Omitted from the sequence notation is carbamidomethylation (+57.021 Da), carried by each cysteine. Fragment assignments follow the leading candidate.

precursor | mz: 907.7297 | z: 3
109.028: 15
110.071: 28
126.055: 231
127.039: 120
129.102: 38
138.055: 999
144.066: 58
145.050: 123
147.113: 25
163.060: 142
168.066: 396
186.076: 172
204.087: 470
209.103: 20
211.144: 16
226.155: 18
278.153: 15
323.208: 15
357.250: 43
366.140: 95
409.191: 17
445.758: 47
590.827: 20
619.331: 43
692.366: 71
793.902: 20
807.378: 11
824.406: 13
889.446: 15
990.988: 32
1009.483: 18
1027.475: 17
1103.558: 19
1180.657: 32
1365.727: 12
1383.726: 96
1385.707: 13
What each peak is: 147.113 is y1 +K; 357.250 is y3 +PL; 209.103 is b2 +HA; 824.406 is b7; 129.102 is y1-H2O; 807.378 is b7-NH3; 138.055 is ox HexNAc fragment; 144.066 is ox HexNAc fragment; 168.066 is ox HexNAc-2H2O; 186.076 is ox HexNAc-H2O; 204.087 is ox HexNAc; 366.140 is ox HexHexNAc; 590.827 is Y0^2+; 692.366 is Y1^2+; 793.902 is Y2^2+; 1180.657 is Y0; 1383.726 is Y1; 211.144 is internal PL; 110.071 is Imm-H
Putative IDs:
1. HAN(+1540.53)WTLTPLK (very likely, 90%)
Modified residues: an N-glycan of composition HexNAc2Hex7 on N3
Mass error: -0.5 ppm
Bond coverage: 3 of 9
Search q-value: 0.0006
Source protein: Serum paraoxonase/arylesterase 1 (Pon1, P52430)
Organism: Mus musculus
Observed mass: 2720.167 Da

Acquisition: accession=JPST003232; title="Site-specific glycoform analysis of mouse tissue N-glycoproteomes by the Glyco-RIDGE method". Species: Mus musculus. Conditions of this sample: material: liver. The proteins underwent trypsin digestion. Measured on LTQ Orbitrap Velos.